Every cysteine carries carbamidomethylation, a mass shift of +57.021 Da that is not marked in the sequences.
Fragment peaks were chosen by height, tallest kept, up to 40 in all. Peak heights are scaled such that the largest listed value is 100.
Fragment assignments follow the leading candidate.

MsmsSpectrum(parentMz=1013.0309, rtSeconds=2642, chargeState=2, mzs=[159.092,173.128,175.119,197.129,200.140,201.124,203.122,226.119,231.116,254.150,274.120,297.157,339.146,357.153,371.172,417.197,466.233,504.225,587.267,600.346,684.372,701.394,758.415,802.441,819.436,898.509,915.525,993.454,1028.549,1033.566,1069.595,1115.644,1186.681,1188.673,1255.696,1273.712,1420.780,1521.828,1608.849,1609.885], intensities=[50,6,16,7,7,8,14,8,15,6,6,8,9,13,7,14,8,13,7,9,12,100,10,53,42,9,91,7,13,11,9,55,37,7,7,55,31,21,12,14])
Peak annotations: {"175.119": "y(1)", "701.394": "y(7)", "802.441": "y(8)", "915.525": "y(9)", "1115.644": "y(11)", "1186.681": "y(12)", "1273.712": "y(13)", "1420.780": "y(14)", "1521.828": "y(15)", "1608.849": "y(16)", "231.116": "b(2)", "417.197": "b(3)", "504.225": "b(4)", "684.372": "y(7)-NH3", "1255.696": "y(13)-H2O", "587.267": "b(5)-H2O", "993.454": "b(9)-H2O", "203.122": "a(2)", "173.128": "internal TV-CO", "201.124": "internal TV", "226.119": "internal PGA", "274.120": "internal WS", "159.092": "imm. W"}
Top hit: MVWSTFSATVLTPGATVTR - very high, 99%
Calculated mass: 2024.0401 Da; Error: +3.5 ppm; Backbone bonds with an ion: 11 of 18; Precursor neutral mass: 2024.047 Da

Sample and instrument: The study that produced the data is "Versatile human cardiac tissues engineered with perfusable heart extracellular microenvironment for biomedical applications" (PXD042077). The sample is from Sus scrofa domesticus. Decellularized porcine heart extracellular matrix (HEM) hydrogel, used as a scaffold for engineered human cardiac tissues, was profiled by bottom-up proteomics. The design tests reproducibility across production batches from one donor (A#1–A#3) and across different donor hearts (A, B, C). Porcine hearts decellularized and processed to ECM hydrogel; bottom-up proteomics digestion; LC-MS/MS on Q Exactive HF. Digest: trypsin. Fragmentation: HCD; instrument: Q Exactive HF.